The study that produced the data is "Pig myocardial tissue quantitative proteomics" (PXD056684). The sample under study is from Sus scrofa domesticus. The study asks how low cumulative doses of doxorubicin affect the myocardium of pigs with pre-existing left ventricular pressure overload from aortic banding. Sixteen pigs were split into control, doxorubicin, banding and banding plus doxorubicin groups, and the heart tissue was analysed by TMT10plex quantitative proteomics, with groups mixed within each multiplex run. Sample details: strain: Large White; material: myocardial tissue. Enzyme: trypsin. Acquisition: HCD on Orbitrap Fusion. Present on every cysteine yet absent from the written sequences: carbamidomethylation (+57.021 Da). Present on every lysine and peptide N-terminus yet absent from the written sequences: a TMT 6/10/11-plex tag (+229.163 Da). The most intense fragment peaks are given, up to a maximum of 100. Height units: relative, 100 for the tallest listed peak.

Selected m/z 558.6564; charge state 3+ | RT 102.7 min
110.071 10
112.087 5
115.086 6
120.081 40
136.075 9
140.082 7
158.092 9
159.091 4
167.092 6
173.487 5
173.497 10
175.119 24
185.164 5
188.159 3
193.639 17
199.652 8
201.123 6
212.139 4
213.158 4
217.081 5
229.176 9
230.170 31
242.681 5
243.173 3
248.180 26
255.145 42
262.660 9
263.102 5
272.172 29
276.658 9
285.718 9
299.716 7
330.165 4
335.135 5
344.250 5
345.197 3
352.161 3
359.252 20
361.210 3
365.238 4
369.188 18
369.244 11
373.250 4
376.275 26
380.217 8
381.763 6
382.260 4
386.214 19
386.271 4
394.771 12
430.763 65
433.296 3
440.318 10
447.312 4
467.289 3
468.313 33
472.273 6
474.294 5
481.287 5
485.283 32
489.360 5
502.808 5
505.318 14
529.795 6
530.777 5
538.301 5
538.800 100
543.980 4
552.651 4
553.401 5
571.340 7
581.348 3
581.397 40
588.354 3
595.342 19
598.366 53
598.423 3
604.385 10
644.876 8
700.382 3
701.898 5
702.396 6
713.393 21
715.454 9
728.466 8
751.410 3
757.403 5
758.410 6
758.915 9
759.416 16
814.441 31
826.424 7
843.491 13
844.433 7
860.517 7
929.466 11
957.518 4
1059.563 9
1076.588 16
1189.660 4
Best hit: RVLFDTDLVNPR
Posterior probability: 0.99
Molecular formula: C72[13C]4H125N20[15N]O21 | Theoretical neutral mass: 1672.9463 Da | Precursor mass error: +0.6 ppm | Bonds covered: 11 of 11 | Measured neutral mass: 1672.947 Da | Stretches of unproven order: none
Fragment annotation:
- b7++, 538.800
- b5++, 430.763
- y5+, 598.366
- y2-NH3+, 255.145
- imm F, 120.081
- b3-NH3+, 581.397
- b2-NH3+, 468.313
- y4+, 485.283
- whole tag, 230.170
- y7+, 814.441
- y2+, 272.172
- y1+, 175.119
- y6+, 713.393
- b8++, 595.342
- y3+, 386.214
- y3-NH3+, 369.188
- b1++, 193.639
- b7+, 1076.588
- b5-NH3+, 843.491
- y8+, 929.466
- b7-NH3+, 1059.563
- y1-NH3+, 158.092
- b9++, 644.876
- b4-NH3+, 728.466
- b5+, 860.517
- b3++, 299.716
- b10++ 13C, 702.396
- b7-H2O++, 529.795
- int(FD), 263.102
- int(DT), 217.081
- b10++, 701.898
- b6++, 481.287
- int(VL-CO), 185.164
- imm R-NH3, 112.087
- b1+, 386.271
- int(TDL), 330.165
- int(VL), 213.158
- b4++, 373.250
- parent-H2O+++, 552.651
- b2++, 243.173
- b3+, 598.423